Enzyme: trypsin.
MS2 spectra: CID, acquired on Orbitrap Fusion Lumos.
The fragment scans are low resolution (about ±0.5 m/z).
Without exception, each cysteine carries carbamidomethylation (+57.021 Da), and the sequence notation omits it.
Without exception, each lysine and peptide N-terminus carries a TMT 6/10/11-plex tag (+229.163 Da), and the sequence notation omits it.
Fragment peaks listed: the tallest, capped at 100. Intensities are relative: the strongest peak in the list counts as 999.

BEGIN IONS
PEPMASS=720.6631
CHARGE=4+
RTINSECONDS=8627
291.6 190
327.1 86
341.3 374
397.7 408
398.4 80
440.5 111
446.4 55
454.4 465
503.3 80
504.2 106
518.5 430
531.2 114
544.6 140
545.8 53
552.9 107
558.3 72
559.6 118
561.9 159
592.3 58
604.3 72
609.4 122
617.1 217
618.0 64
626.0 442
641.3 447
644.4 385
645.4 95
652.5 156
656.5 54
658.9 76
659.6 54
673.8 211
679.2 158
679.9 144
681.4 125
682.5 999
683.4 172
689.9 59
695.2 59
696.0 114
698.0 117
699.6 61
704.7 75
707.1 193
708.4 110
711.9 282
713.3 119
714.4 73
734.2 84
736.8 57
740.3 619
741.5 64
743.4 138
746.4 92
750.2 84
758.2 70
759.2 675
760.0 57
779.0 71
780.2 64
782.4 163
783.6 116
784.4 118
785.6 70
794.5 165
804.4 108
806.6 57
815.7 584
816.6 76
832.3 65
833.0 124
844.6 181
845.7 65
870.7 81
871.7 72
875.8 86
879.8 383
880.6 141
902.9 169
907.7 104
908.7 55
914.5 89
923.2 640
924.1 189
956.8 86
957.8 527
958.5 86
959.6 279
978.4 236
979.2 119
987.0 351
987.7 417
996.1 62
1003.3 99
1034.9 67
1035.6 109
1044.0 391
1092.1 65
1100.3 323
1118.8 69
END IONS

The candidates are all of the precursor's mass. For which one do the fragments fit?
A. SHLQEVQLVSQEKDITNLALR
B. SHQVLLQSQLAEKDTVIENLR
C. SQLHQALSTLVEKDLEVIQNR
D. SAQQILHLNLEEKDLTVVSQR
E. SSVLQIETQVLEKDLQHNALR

Answer: B, SHQVLLQSQLAEKDTVIENLR. The number of matched b and y ions is 7 for A, 35 for B, 12 for C, 10 for D and 6 for E.

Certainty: almost certain, 99%
Interpreted peaks: 531.2 = y4, 644.4 = y5, 743.4 = y6, 844.6 = y7, 959.6 = y8, 759.2 = y11 2+, 815.7 = y12 2+, 879.8 = y13 2+, 923.2 = y14 2+, 987.0 = y15 2+, 1044.0 = y16 2+, 1100.3 = y17 2+, 291.6 = b3 2+, 681.4 = b4, 341.3 = b4 2+, 794.5 = b5, 397.7 = b5 2+, 907.7 = b6, 1035.6 = b7, 518.5 = b7 2+, 561.9 = b8 2+, 626.0 = b9 2+, 682.5 = b10 2+, 782.4 = b12 2+, 641.3 = b13 3+, 1118.8 = b16 2+, 454.4 = b2 or b6 2+, 645.4 = y5 iso1, 845.7 = y7 iso1, 908.7 = b6 iso1